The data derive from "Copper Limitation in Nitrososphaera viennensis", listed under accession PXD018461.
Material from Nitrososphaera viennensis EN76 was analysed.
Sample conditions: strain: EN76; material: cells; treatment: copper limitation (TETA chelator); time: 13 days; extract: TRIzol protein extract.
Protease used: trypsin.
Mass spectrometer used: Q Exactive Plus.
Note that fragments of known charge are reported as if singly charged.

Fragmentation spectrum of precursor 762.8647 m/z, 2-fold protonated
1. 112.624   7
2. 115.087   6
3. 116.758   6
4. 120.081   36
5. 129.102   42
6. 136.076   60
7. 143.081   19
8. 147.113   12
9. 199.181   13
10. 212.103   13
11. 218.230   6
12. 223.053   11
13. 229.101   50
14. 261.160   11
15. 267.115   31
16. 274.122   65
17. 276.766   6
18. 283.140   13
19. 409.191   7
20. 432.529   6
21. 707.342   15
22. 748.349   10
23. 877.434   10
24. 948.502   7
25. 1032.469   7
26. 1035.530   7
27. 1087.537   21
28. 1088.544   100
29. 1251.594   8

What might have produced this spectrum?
{"AAMYPNAVYSYFK": 0.99}

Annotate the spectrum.
a2 115.087
imm F 120.081
y1-H2O 129.102
imm Y 136.076
b2 143.081
y1 147.113
internal PN 212.103
b3 274.122
internal PNA 283.140
y5 707.342
y7 877.434
y9 1088.544
y10 1251.594

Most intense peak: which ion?
m/z 1088.544 is labelled y9, which refers to the last 9 residues (PNAVYSYFK), charge 1+.